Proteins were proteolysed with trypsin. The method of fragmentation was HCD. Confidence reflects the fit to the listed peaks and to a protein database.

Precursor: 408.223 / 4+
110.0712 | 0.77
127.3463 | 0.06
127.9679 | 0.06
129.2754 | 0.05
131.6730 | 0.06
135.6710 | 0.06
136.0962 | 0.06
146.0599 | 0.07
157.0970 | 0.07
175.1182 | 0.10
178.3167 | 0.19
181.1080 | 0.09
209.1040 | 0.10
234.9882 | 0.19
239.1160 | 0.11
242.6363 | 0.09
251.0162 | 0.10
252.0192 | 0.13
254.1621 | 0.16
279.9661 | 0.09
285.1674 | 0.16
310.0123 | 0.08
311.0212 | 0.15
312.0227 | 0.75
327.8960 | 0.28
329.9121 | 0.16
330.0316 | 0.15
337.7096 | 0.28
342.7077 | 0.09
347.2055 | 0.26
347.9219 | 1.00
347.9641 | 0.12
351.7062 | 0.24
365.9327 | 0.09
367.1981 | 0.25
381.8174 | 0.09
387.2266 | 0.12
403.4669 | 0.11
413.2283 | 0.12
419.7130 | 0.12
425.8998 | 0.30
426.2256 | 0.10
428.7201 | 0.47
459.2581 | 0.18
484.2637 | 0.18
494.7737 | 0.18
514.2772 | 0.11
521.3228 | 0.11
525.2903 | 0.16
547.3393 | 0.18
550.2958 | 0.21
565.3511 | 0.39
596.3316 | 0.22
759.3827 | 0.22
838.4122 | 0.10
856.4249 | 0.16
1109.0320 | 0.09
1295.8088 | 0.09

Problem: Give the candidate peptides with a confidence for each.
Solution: RQQTQAALHAVHNR
Probability: 99%

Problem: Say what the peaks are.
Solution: immonium H 110.0712, y1 175.1182, b2 285.1674, y6^2 367.1981, b3 413.2283, y3 426.2256, y8^2 459.2581, y9^2 494.7737, b4 514.2772, y4 525.2903, y10-NH3^2 550.2958, y5 596.3316

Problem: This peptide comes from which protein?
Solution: Serine/threonine-protein phosphatase (RHTO0S_06e06348g, A0A061B287, Rhodotorula toruloides), residues 9 to 22; it is shared, with other genes numbering 1.

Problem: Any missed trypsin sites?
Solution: The number of missed sites is 1: after R1.